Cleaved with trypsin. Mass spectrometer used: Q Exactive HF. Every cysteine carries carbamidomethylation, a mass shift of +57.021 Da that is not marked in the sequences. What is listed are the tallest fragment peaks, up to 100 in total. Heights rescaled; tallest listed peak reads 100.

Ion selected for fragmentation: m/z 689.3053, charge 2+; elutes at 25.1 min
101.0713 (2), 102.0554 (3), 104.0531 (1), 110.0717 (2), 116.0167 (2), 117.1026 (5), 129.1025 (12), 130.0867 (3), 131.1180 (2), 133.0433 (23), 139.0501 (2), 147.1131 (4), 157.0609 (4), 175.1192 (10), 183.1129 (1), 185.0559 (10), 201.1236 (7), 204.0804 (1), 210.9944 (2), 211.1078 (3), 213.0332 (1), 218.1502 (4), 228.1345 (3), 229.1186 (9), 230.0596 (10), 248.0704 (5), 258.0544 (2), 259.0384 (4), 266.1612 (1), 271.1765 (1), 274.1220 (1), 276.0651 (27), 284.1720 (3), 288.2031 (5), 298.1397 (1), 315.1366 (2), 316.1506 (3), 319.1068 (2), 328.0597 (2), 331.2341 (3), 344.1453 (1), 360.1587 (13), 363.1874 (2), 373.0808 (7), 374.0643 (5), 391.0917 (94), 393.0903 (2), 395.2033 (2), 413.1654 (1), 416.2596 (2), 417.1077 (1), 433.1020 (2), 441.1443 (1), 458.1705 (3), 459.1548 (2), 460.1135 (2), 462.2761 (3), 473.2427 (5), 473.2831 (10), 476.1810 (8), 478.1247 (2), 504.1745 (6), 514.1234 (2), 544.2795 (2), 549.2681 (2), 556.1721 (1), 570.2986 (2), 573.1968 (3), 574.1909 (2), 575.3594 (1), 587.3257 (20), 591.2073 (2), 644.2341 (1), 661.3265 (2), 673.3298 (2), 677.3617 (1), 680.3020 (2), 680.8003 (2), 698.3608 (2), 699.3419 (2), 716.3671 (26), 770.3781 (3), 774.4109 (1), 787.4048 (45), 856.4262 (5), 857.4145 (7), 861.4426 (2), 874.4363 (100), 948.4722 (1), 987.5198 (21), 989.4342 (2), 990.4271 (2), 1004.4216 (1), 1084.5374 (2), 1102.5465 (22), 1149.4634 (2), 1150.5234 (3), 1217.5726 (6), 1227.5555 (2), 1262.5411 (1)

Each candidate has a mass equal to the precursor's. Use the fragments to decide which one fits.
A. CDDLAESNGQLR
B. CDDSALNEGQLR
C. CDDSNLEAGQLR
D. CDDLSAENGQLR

The answer is D, CDDLSAENGQLR. Matched b and y ion counts: 12 for A, 11 for B, 10 for C and 15 for D.

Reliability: high
Fragment matches:
101.0713 imm(Q)
102.0554 imm(E)
133.0433 a1+
175.1192 y1+
183.1129 int(LS-H2O)
201.1236 int(LS)
229.1186 int(DL)
248.0704 a2+
258.0544 b2-H2O+
271.1765 y2-NH3+
276.0651 b2+
288.2031 y2+
298.1397 int(DLS-H2O)
316.1506 int(DLS)
344.1453 int(DDL)
373.0808 b3-H2O+
391.0917 b3+
416.2596 y3+
473.2831 y4+
476.1810 a4+
504.1745 b4+
570.2986 y5-NH3+
573.1968 b5-H2O+
587.3257 y5+
591.2073 b5+
644.2341 b6-H2O+
680.3020 prec-H2O++
680.8003 prec-H2O++ isotope
698.3608 y6-H2O+
699.3419 y6-NH3+
716.3671 y6+
770.3781 y7-NH3+
787.4048 y7+
856.4262 y8-H2O+
857.4145 y8-NH3+
874.4363 y8+
987.5198 y9+
1084.5374 y10-H2O+
1102.5465 y10+
1217.5726 y11+